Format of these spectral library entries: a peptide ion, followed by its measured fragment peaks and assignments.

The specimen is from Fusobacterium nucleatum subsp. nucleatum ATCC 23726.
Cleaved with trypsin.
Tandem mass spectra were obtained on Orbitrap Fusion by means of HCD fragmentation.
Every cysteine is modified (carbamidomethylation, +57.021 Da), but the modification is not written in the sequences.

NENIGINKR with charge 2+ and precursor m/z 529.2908
102.055 10 immonium E
110.071 14
120.081 100
129.102 50
130.086 8
147.113 16
173.452 6
175.119 39 y1
197.165 9
199.072 9
200.140 11
201.124 33
215.139 11
216.098 23 a2
218.150 7
219.150 44
226.083 15 b2-H2O
227.067 5 b2-NH3
229.119 7
239.114 9
243.134 8
244.093 40 b2
244.166 7
247.145 5
286.138 6
303.215 5 y2
304.162 14
319.198 8
341.110 7 b3-NH3
355.683 8
358.137 22 b3
359.205 12
364.689 16
400.231 5 y3-NH3
406.207 5
415.212 9
417.258 9 y3
423.726 5
463.265 6 y8-H2O^2
477.263 9
488.248 7
504.279 8
552.769 7
570.337 7 y5-NH3
587.364 86 y5
591.311 40
597.348 5
609.311 19
664.828 13
673.833 47
699.307 9
700.448 24 y6
728.370 17
730.375 34
797.464 11 y7-NH3
802.374 8
807.357 10
808.360 23
809.362 28
814.491 43 y7
829.417 17
907.427 5
908.429 7
953.516 6
Certainty: 0.99